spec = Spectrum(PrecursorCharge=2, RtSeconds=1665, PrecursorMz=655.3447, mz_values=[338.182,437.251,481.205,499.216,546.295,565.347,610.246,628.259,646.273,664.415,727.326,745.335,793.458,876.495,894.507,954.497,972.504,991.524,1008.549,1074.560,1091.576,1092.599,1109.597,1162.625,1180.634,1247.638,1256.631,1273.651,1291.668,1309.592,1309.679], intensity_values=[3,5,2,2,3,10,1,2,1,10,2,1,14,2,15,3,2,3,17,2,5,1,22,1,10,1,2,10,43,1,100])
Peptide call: EATNTEVKVYR
Reliability: 0.99
Modified residues: none; Formula: C56H92N16O20; Monoisotopic mass: 1308.6674 Da; Matched intensity: 79%; Bonds covered: 9 of 10; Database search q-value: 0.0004; Specificity: one end was not made by the enzyme; Stretches of unproven order: Y10-R11
Labelled peaks:
338.182,y_2
437.251,y_3
565.347,y_4
664.415,y_5
793.458,y_6
894.507,y_7
1008.549,y_8
1109.597,y_9
1180.634,y_10
646.273,b_6
745.335,b_7
972.504,b_9
876.495,y_7-H2O
991.524,y_8-NH3
1091.576,y_9-H2O
546.295,y_9-H2O++
1162.625,y_10-H2O
499.216,b_5-H2O
628.259,b_6-H2O
727.326,b_7-H2O
954.497,b_9-H2O
1309.679,prec

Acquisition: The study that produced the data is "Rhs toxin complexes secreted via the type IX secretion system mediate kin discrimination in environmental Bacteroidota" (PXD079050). The sample was prepared from Chryseobacterium nematophagum. Sample details: material: culture supernatant (secreted proteins); genotype: wild type; time: overnight culture; extract: TCA precipitation. Peptides were produced with trypsin as the protease. Note that the instrument was timsTOF HT.